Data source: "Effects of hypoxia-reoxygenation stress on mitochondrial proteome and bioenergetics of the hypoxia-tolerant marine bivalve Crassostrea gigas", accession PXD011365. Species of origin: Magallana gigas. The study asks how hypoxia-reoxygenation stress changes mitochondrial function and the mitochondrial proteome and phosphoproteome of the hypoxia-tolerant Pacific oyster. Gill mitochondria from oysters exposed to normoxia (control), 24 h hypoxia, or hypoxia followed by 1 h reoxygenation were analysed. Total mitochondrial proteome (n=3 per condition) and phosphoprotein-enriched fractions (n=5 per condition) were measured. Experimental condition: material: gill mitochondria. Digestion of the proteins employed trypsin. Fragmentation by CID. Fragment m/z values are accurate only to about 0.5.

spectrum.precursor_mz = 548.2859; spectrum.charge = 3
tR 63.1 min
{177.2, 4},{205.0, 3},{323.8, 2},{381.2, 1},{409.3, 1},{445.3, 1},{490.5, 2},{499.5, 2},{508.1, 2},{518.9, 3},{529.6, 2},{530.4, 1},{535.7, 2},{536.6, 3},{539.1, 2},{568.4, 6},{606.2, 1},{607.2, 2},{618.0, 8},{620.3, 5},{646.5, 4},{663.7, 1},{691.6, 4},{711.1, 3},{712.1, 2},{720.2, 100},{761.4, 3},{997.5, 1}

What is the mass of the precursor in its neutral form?
First m/z − 1.00728, then × 3: 1641.836 Da.

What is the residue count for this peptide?
15 residues long.

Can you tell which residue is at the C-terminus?
Residue: lysine (K).

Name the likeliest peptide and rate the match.
GFGFVVFKDPSTVDK
Assignment confidence: very strong
Other contenders: none

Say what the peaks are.
323.8 = y6²⁺; 761.4 = y7 +D; 518.9 = y9²⁺ +FK; 568.4 = y10²⁺ +V; 618.0 = y11²⁺ +V; 720.2 = y13²⁺ +GF; 205.0 = b2 +GF; 508.1 = b5 +GFV; 607.2 = b6 +V; 997.5 = b9 +FKD; 177.2 = a2

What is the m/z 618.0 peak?
The peak at m/z 618.0 is assigned to y11²⁺, which represents the last 11 residues (VVFKDPSTVDK), charge 2+.